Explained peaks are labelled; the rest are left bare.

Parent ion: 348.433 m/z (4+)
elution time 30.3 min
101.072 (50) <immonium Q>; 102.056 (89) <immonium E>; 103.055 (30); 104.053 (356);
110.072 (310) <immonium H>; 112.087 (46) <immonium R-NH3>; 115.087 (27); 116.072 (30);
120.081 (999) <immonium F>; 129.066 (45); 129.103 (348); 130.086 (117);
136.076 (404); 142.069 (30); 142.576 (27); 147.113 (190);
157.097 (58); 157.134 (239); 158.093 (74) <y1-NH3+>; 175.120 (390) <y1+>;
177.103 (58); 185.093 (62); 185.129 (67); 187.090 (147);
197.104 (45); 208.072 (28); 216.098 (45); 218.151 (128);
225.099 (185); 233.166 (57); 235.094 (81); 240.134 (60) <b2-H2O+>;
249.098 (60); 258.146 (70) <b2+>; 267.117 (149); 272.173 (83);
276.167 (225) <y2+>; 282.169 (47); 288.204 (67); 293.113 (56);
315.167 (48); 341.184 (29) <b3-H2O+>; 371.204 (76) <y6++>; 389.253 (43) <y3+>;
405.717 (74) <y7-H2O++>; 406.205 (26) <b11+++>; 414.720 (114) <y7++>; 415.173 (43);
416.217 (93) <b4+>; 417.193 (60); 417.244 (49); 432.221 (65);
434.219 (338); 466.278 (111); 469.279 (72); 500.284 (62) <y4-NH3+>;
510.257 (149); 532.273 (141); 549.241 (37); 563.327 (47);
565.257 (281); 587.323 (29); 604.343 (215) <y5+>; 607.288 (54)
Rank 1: KETGFSHSQITR
How sure: near certain, 99%
Modified residues: none | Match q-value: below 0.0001 | Protein: Calcineurin B homologous protein 1 (Chp1, P61022) | Position in protein: 19-30 | Order not fixed by the main ion series: K1-E2, T3-G4, S8-Q9

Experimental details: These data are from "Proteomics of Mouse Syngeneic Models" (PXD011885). Source species: Mus musculus. Sample details: strain: RENCA; tumor type: renal cancer; extract: membrane-enriched fraction. Digestion of the proteins employed trypsin. Instrument = Q Exactive; fragmentation = HCD.